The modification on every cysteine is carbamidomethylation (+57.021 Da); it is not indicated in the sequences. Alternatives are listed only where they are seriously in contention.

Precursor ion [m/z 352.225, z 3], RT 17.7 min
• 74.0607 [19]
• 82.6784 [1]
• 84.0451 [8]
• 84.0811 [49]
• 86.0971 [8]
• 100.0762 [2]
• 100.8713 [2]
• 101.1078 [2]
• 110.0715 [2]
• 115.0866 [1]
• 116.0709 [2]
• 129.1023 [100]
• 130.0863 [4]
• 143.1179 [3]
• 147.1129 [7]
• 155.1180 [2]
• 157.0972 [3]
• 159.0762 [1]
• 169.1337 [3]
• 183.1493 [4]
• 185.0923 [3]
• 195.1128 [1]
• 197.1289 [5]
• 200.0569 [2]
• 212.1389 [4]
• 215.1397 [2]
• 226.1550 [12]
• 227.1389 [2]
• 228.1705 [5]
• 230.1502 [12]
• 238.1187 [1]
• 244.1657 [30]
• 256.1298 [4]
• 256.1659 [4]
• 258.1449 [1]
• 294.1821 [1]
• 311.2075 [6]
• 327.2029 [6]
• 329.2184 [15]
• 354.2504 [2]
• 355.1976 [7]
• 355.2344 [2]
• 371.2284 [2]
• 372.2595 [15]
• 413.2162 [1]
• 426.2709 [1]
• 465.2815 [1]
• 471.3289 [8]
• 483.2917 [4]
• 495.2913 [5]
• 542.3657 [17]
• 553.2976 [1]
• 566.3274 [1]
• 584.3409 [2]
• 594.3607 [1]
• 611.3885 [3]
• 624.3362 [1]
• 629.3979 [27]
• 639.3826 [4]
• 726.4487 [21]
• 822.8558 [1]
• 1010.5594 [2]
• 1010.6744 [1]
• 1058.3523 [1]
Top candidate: TKVPSAVKPK - 99%
Calculated monoisotopic mass: 1053.6546 Da | Explained intensity: 86% | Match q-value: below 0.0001 | Source protein: Linker histone H1 (G4LZC4) | Residues: 113-122 | Residues the ladder does not order: T1-K2
Explained peaks:
| m/z | ion |
|---|---|
| 129.1023 | y1-H2O |
| 84.0811 | imm K-NH3 |
| 244.1657 | y2 |
| 629.3979 | y6 |
| 726.4487 | y7 |
| 74.0607 | y1++ |
| 542.3657 | y5 |
| 329.2184 | b3 |
| 372.2595 | y3 |
| 230.1502 | b2 |
| 226.1550 | y2-H2O |
| 471.3289 | y4 |
| 147.1129 | y1 |
| 355.1976 | internal VPSA |
| 311.2075 | b3-H2O |
| 495.2913 | b5-H2O |
| 197.1289 | internal VP |
| 228.1705 | internal KV |
| 212.1389 | b2-H2O |
| 130.0863 | y1-NH3 |
| 256.1298 | internal PSA |
| 483.2917 | internal PSAVK |
| 157.0972 | internal PS-CO |
| 169.1337 | internal VP-CO |
| 185.0923 | internal PS |
| 611.3885 | y6-H2O |
| 227.1389 | y2-NH3 |
| 584.3409 | b6 |
| 101.1078 | imm K |
| 354.2504 | y3-H2O |
| 355.2344 | y3-NH3 |
| 159.0762 | internal SA |
| 426.2709 | b4 |
| 238.1187 | internal PSA-H2O |
| 566.3274 | b6-H2O |
| 258.1449 | internal SAV |

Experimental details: The sample comes from Schistosoma mansoni. Conditions of this sample: material: esophageal fragment; time: adult, 45 days after mouse infection. Cleavage enzyme: trypsin.